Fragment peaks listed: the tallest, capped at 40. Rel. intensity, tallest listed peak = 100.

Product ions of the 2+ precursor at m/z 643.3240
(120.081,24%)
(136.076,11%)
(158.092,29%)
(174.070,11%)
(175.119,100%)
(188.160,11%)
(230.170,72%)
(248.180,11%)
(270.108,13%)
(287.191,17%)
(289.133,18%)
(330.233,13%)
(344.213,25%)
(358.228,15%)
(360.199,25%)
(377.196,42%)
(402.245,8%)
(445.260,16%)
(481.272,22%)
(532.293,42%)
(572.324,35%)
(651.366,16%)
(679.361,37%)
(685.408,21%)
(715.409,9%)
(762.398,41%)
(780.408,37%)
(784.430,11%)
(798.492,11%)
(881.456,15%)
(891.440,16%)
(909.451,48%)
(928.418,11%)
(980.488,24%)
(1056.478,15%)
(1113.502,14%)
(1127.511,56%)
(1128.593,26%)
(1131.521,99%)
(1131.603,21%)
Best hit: [+229.1629]-GASSFTEAMR (near certain, 99%)
Chemical formula: C51[13C]4H89N14[15N]O18S | Calculated mass: 1284.6335 Da | Precursor error: -0.1 ppm | Backbone bonds with an ion: 9 of 9 | Precursor neutral mass: 1284.633 Da
Fragment assignments: 120.081 is immonium F | 158.092 is y1-NH3 | 175.119 is y1 | 230.170 is tag ion | 287.191 is b1 | 289.133 is y2-NH3 | 330.233 is a2 | 358.228 is b2 | 377.196 is y3 | 445.260 is b3 | 532.293 is b4 | 651.366 is a5 | 679.361 is b5 | 762.398 is b6-H2O | 780.408 is b6 | 881.456 is a7 | 891.440 is b7-H2O | 909.451 is b7 | 928.418 is y8 | 980.488 is b8

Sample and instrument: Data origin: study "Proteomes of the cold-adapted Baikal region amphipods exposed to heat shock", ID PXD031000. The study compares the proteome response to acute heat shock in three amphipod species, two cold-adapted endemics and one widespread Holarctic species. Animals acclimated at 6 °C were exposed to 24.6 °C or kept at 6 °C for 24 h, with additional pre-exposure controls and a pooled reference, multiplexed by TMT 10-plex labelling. Whole animals (pooled for small species); reduction with TCEP, alkylation with IAA, trypsin digestion and TMT 10-plex labelling on SP3 beads; nano-UPLC C18 150-min gradient, chip-based ESI, Q Exactive HCD. Sample details: organism: Eulimnogammarus cyaneus; material: whole body; mixed conditions: heat shock (24.6 °C, 24 h), control 6 °C before and after exposition, pooled reference. Proteolysis: trypsin. Analysis was carried out on Q Exactive. Processing: isotope clusters collapsed and converted to charge 1; other peaks left as measured.